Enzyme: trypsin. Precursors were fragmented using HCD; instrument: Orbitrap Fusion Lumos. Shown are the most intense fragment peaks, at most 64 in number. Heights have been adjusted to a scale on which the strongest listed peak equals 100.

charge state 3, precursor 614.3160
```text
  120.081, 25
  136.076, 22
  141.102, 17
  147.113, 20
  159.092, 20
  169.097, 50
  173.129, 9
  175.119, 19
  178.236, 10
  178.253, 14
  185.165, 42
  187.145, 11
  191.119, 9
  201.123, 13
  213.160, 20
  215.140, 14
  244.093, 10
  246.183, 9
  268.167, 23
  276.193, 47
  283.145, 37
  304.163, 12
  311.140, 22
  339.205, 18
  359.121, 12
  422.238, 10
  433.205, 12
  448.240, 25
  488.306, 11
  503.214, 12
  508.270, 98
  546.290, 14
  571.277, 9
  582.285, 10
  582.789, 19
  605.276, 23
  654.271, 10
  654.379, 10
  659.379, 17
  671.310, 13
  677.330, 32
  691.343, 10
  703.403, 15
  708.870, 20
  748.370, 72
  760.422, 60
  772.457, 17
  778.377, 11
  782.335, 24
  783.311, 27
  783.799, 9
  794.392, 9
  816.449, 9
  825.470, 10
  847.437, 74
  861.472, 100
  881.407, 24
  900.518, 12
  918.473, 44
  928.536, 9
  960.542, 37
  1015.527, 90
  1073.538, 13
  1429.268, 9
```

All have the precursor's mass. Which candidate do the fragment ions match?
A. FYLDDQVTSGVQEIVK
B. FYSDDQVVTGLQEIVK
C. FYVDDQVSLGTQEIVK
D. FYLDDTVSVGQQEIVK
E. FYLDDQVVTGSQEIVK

E, i.e. FYLDDQVVTGSQEIVK. b and y ions matched in the spectrum: 10 for A, 5 for B, 5 for C, 7 for D and 12 for E.

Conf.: very strong
Fragment matches: y1 = 147.113; y2 = 246.183; y4 = 488.306; y6 = 703.403; y7 = 760.422; y8 = 861.472; y9 = 960.542; y15++ = 847.437; b2 = 311.140; b5 = 654.271; b6 = 782.335; b7 = 881.407; y8-H2O++ = 422.238; a2 = 283.145; DDQ internal = 359.121; imm F = 120.081; imm Y = 136.076